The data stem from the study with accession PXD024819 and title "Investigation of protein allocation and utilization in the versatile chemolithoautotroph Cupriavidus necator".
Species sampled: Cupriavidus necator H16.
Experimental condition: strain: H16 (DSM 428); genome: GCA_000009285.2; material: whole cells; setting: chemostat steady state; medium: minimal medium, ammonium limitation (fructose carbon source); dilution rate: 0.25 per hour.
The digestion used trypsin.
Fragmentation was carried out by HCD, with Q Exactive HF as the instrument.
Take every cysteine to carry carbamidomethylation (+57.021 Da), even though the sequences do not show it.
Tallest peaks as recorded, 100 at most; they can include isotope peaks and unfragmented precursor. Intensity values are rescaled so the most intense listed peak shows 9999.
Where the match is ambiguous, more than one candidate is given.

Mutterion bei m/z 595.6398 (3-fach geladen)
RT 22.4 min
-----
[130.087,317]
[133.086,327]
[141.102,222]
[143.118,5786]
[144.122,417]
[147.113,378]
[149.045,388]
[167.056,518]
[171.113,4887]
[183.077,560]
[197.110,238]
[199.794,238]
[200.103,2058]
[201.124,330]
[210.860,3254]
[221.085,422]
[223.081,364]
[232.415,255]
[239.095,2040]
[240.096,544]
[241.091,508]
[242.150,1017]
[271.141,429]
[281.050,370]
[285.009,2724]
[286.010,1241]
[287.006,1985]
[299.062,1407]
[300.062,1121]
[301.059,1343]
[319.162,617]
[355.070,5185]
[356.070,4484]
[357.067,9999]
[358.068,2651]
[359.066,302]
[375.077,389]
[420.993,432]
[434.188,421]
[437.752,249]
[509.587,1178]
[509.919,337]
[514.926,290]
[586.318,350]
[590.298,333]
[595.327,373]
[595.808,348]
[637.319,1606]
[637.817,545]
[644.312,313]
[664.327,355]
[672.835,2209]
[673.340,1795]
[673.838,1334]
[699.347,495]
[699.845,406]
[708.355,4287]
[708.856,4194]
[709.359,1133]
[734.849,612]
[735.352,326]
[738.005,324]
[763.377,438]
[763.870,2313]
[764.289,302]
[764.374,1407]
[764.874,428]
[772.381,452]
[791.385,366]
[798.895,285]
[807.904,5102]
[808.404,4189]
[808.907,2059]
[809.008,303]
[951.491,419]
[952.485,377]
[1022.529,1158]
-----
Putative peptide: AVAQAAGGHATLFRN[Deamidated]GDK (prob. 98%)
Monoisotopic mass: 1783.8965 Da
Mass error: +0.6 ppm
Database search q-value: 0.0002
Protein match: 2-Hydroxy-acid oxidase, FAD-binding subunit (glcE, Q0K750)
Position in protein: 312-329
Assigned peaks: 147.113 [y1] | 319.162 [y3] | 434.188 [y4] | 951.491 [y8] | 1022.529 [y9] | 637.319 [y12^2] | 672.835 [y13^2] | 708.355 [y14^2] | 772.381 [y15^2] | 807.904 [y16^2] | 171.113 [b2] | 242.150 [b3] | 763.377 [b9] | 130.087 [y1-NH3] | 664.327 [y13-NH3^2] | 699.347 [y14-H2O^2] | 763.870 [y15-NH3^2] | 798.895 [y16-H2O^2] | 143.118 [a2] | 200.103 [AQ internal] | 271.141 [AQA internal] | 144.122 [a2 iso1] | 637.817 [y12^2 iso1] | 673.340 [y13^2 iso1] | 673.838 [y13^2 iso2] | 699.845 [y14-H2O^2 iso1] | 708.856 [y14^2 iso1] | 709.359 [y14^2 iso2] | 764.374 [y15-NH3^2 iso1] | 764.874 [y15-NH3^2 iso2] | 808.404 [y16^2 iso1] | 808.907 [y16^2 iso2]